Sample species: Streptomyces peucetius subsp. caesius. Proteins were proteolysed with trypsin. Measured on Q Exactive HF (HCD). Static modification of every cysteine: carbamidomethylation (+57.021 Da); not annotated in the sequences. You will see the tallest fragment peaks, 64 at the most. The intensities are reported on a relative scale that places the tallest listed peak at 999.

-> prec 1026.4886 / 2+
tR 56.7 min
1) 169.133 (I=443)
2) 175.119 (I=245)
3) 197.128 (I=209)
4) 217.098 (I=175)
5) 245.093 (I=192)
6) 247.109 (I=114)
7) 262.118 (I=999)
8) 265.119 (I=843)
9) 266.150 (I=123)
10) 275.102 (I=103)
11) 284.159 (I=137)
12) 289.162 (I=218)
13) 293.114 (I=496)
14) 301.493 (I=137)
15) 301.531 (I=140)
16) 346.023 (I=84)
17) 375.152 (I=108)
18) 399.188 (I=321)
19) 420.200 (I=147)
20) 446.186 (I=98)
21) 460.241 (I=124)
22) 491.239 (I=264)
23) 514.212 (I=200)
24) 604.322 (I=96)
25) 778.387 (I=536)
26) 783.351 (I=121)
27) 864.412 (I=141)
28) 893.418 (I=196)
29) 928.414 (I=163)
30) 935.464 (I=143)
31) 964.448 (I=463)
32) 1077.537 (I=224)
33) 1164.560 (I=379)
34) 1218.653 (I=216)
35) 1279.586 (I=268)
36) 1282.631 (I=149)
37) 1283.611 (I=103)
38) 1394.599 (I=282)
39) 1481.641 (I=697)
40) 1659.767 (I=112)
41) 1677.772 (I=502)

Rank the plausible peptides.
FNLPVSDDSLADSSLAMGGR - confident, 99%

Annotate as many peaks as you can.
PV-CO internal	169.133
y1	175.119
PV internal	197.128
b2-NH3	245.093
b2	262.118
PVS-H2O internal	266.150
PVS internal	284.159
y3	289.162
PVSD internal	399.188
y4	420.200
y5	491.239
PVSDD internal	514.212
y6	604.322
y8	778.387
y9	893.418
y10	964.448
y11	1077.537
y12	1164.560
y13	1279.586
y14	1394.599
y15	1481.641
y17-H2O	1659.767
y17	1677.772

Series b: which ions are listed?
b2.

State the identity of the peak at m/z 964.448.
The ion y10 gives the peak at m/z 964.448; it corresponds to the last 10 residues (ADSSLAMGGR), charge 1+.

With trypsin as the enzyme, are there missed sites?
No site was missed.

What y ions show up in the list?
y1, y3, y4, y5, y6, y8, y9, y10, y11, y12, y13, y14, y15 and y17.